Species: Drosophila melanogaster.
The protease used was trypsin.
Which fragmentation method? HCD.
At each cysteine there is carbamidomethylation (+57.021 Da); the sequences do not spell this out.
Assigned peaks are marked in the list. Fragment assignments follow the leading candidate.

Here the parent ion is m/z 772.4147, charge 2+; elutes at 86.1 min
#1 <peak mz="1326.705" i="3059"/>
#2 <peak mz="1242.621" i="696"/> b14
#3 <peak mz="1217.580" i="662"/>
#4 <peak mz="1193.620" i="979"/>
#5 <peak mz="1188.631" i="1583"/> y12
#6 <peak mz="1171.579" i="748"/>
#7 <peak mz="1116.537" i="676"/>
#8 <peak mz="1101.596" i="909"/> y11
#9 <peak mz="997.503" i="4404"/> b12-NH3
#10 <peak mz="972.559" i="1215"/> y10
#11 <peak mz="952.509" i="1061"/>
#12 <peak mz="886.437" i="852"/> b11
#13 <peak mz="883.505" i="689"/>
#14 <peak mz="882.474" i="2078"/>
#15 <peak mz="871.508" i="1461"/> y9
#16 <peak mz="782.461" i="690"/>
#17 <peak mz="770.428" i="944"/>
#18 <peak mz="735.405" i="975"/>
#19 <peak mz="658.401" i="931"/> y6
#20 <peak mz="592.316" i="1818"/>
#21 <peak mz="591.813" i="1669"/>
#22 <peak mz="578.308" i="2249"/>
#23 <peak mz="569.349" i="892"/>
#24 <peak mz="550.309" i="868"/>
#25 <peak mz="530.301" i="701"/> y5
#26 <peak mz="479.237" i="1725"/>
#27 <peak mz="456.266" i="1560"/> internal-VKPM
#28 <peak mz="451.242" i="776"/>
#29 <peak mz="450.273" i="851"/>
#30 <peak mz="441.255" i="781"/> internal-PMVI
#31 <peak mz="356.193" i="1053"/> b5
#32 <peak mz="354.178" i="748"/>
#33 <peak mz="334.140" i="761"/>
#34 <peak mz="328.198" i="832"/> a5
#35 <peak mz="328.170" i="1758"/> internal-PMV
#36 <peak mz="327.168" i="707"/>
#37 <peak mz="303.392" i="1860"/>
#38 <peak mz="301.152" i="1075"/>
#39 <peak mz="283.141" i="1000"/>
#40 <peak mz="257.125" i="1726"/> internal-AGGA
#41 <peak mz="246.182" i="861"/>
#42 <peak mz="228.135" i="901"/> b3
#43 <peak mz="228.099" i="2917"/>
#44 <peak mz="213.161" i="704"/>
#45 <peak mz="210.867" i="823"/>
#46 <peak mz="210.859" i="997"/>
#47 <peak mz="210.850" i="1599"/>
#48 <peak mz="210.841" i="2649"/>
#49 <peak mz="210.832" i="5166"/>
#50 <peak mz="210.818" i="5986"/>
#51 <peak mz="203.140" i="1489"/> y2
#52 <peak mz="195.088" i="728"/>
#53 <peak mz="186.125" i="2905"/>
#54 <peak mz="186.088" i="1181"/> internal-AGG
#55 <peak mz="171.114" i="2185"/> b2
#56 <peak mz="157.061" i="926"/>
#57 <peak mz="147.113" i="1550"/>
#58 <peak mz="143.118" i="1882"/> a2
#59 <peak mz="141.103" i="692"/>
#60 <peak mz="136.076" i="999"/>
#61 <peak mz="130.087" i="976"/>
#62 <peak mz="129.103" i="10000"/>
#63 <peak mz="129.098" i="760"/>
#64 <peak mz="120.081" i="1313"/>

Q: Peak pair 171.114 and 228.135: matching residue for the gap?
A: The difference is 57.021, which corresponds to glycine (G), residue mass 57.021.

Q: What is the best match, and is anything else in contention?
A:
  VAGGASETGGVKPMVIA (confident)

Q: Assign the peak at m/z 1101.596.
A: The annotation at m/z 1101.596 is y11, which stands for the last 11 residues (ETGGVKPMVIA), charge 1+.

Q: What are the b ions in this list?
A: b2, b3, b5, b11 and b14.

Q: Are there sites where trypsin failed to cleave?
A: Zero missed sites.

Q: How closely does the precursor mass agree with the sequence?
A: Error +4.7 ppm vs. calculated m/z 772.4111.